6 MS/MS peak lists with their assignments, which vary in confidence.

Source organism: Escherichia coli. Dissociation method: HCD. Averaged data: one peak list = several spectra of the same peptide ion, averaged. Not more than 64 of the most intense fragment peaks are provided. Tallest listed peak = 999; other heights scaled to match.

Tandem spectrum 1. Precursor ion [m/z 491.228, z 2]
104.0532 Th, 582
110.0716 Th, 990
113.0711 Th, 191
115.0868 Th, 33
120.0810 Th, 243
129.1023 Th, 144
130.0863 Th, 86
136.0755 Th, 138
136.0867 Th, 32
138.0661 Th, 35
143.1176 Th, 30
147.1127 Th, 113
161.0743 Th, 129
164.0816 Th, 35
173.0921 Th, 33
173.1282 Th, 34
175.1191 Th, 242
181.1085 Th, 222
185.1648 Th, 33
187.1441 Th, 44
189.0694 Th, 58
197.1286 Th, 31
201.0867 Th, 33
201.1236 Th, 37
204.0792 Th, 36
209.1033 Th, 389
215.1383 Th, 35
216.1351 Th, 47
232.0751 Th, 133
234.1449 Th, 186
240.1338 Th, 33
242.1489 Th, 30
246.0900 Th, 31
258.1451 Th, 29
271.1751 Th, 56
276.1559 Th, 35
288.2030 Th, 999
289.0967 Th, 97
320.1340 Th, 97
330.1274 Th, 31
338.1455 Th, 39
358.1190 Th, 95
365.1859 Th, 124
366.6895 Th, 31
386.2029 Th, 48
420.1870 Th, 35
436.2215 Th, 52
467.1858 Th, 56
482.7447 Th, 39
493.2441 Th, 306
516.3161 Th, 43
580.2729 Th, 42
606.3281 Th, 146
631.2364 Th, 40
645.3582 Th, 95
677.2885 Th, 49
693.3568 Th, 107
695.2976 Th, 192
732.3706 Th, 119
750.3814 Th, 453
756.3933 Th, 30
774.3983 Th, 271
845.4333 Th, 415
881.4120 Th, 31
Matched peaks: 104.0532 is immonium M, 129.1023 is y1-H2O, 130.0863 is y1-NH3, 147.1127 is y1, 204.0792 is a2, 216.1351 is y2-H2O, 232.0751 is b2, 234.1449 is y2, 240.1338 is internal-GSL-H2O, 242.1489 is internal-LGA, 258.1451 is internal-GSL, 289.0967 is b3, 358.1190 is b4-H2O, 365.1859 is y3, 366.6895 is y8-H2O^2, 436.2215 is y4, 493.2441 is y5, 606.3281 is y6, 693.3568 is y7, 732.3706 is y8-H2O, 750.3814 is y8
Peptide matches:
* (carb)-GMGSLGAMSK - 0.99
Stretches of unproven order: G1-M2

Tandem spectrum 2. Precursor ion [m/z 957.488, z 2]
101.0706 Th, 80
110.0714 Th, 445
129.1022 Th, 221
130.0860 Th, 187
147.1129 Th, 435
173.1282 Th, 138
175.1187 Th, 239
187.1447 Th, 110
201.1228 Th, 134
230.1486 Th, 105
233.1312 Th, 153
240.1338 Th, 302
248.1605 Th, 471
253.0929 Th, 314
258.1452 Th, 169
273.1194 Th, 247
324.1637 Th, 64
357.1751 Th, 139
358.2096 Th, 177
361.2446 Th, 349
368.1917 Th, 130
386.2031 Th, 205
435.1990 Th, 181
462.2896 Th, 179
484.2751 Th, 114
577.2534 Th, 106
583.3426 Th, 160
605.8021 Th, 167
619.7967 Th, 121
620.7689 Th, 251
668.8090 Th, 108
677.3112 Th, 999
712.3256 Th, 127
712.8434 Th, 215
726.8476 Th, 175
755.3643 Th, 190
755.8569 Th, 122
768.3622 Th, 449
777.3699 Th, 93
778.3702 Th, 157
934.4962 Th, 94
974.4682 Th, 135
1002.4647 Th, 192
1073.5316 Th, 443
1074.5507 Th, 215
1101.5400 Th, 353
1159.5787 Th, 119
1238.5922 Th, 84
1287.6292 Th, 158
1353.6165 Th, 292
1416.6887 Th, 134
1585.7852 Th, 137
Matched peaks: 101.0706 is immonium Q, 110.0714 is immonium H, 129.1022 is y1-H2O, 130.0860 is y1-NH3, 147.1129 is y1, 173.1282 is a2, 201.1228 is b2, 230.1486 is a3, 240.1338 is b3-H2O, 248.1605 is y2, 253.0929 is internal-HD, 258.1452 is b3, 273.1194 is internal-SGAG, 324.1637 is internal-SHV, 358.2096 is a5, 361.2446 is y3, 368.1917 is b5-H2O, 386.2031 is b5, 462.2896 is y4, 619.7967 is b12^2, 677.3112 is b13^2, 726.8476 is b14^2, 768.3622 is b15-H2O^2, 777.3699 is b15^2, 778.3702 is b8, 974.4682 is a10, 1002.4647 is b10, 1073.5316 is a11, 1074.5507 is a11 M+1, 1101.5400 is b11, 1238.5922 is b12, 1287.6292 is y11, 1353.6165 is b13, 1585.7852 is y14
Peptide matches:
* ISGAGIQESHVHDVTITK + a sodium ion in place of a proton (+21.982 Da) (site open) - 0.99

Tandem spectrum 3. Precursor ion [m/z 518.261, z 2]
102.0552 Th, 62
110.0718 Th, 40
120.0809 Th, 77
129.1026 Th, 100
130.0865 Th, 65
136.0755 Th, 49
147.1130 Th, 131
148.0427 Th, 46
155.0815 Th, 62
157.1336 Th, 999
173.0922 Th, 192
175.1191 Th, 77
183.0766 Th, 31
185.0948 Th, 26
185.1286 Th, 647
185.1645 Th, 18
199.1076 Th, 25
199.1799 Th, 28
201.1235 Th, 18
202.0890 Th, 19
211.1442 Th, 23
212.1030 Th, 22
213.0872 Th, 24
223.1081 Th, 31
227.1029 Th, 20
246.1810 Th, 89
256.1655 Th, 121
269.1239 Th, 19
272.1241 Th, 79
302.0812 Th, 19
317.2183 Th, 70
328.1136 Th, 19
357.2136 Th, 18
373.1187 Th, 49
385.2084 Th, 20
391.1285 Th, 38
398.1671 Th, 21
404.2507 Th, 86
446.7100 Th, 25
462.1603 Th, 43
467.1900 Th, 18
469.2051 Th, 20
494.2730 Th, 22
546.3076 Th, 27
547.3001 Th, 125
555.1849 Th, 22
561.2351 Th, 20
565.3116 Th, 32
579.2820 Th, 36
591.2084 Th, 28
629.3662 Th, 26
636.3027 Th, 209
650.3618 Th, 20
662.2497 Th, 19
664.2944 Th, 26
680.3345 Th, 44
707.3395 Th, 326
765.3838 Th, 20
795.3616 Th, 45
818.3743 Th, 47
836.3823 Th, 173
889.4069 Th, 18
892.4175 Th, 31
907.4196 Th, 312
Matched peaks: 102.0552 is immonium E, 129.1026 is y1-H2O, 130.0865 is y1-NH3, 147.1130 is y1, 157.1336 is a2, 185.1286 is b2, 246.1810 is y2, 256.1655 is b3, 272.1241 is internal-AEA, 317.2183 is y3, 357.2136 is a4, 385.2084 is b4, 404.2507 is y4, 889.4069 is b10
Peptide matches:
* ALAEAGC(ox)SAVK - 0.99
Stretches of unproven order: A1-L2, A5-C7

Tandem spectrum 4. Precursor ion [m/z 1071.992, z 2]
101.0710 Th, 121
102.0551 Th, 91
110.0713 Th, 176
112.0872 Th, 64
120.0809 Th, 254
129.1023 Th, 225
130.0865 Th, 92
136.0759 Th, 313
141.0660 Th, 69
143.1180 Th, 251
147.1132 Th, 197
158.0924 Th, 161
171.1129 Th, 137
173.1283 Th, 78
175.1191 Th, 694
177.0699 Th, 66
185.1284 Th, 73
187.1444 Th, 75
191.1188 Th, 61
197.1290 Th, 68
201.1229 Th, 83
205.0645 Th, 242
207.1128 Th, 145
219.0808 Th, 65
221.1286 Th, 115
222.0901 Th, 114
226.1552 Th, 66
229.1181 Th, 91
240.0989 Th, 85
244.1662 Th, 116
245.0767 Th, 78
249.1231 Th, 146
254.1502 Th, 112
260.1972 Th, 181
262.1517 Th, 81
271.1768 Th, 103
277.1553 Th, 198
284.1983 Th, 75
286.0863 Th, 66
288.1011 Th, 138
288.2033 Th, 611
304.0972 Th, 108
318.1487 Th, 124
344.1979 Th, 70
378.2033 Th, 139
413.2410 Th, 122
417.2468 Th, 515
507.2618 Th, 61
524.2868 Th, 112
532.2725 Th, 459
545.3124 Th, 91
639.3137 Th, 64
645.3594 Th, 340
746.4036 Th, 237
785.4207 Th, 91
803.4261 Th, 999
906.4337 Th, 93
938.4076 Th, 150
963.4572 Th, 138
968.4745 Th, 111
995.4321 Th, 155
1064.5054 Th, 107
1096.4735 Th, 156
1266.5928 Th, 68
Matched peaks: 102.0551 is immonium E, 112.0872 is immonium R-NH3, 141.0660 is b2-CH4SO, 143.1180 is internal-GL-CO, 158.0924 is y1-NH3, 171.1129 is internal-GL, 175.1191 is y1, 177.0699 is a2, 201.1229 is internal-ID-CO, 205.0645 is b2, 229.1181 is internal-ID, 245.0767 is internal-DE, 271.1768 is y2-NH3, 288.2033 is y2, 417.2468 is y3, 532.2725 is y4, 645.3594 is y5, 746.4036 is y6, 785.4207 is y7-H2O, 803.4261 is y7, 906.4337 is y8, 963.4572 is y9, 1064.5054 is y10
Peptide matches:
* M(ox)GGLRSC(cam)MGLTGCGTIDELR - 0.75
* MGGLRSC(cam)M(ox)GLTGCGTIDELR - 0.20
Positional isomers that this scan does not fully resolve.

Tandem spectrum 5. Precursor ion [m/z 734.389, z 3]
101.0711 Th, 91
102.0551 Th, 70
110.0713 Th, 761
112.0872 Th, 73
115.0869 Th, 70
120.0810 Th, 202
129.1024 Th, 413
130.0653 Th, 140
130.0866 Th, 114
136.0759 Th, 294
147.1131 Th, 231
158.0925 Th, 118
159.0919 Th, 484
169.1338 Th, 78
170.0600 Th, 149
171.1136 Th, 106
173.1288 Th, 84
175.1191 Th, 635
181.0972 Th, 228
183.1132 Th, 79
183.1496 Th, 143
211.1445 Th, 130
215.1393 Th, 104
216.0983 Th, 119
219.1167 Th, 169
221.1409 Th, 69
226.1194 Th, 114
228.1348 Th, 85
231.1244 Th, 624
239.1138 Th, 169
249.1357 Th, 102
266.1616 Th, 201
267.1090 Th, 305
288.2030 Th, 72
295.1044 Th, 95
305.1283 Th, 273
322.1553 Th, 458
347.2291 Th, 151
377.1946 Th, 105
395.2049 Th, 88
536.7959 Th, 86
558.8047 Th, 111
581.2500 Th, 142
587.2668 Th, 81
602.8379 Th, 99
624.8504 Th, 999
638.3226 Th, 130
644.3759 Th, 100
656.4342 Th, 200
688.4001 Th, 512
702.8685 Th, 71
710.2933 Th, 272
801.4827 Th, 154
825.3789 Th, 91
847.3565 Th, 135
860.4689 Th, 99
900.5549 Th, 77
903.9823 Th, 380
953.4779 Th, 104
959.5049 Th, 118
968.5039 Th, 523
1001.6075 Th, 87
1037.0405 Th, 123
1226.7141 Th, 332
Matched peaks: 101.0711 is immonium Q, 102.0551 is immonium E, 110.0713 is immonium H, 112.0872 is immonium R-NH3, 158.0925 is y1-NH3, 175.1191 is y1, 249.1357 is b2-NH3, 266.1616 is b2, 288.2030 is y2, 377.1946 is b3-H2O, 395.2049 is b3, 638.3226 is b6, 688.4001 is y6, 801.4827 is y7, 860.4689 is y16^2, 900.5549 is y8, 903.9823 is y17^2, 959.5049 is y18-H2O^2, 968.5039 is y18^2, 1001.6075 is y9, 1037.0405 is y19^2, 1226.7141 is y11
Peptide matches:
* KHESGVVTDPQTVLPTTTLR with a sodium ion in place of a proton (+21.982 Da) (unlocalised) - 0.99

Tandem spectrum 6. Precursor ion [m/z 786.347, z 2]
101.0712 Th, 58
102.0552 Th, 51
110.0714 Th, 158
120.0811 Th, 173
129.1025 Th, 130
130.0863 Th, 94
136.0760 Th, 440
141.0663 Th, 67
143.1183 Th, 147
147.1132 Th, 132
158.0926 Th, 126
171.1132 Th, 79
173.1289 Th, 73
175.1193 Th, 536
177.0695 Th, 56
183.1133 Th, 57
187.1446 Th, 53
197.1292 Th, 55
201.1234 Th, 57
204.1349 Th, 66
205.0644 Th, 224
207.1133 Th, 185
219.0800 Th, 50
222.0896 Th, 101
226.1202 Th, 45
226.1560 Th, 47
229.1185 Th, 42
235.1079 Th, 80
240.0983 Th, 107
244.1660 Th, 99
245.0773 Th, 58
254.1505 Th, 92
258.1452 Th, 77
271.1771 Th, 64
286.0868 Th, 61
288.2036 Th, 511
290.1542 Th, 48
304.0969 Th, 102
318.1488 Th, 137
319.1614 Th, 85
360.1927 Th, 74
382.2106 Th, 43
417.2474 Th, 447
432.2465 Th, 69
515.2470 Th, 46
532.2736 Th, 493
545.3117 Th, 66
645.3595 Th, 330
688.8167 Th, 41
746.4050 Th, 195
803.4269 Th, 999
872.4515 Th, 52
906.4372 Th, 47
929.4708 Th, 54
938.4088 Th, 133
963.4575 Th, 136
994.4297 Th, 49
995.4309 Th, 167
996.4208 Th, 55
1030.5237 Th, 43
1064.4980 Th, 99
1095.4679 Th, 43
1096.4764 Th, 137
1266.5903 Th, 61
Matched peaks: 102.0552 is immonium E, 143.1183 is internal-GL-CO, 158.0926 is y1-NH3, 171.1132 is internal-GL, 175.1193 is y1, 177.0695 is internal-M(ox)G-CO, 201.1234 is internal-ID-CO, 205.0644 is internal-M(ox)G, 229.1185 is internal-ID, 245.0773 is internal-DE, 271.1771 is y2-NH3, 288.2036 is y2, 318.1488 is internal-M(ox)GL, 417.2474 is y3, 515.2470 is y4-NH3, 532.2736 is y4, 645.3595 is y5, 746.4050 is y6, 803.4269 is y7, 906.4372 is y8, 963.4575 is y9, 1064.4980 is y10
Peptide matches:
* SCM(ox)GLTGCGTIDELR - 0.99
Stretches of unproven order: S1-L5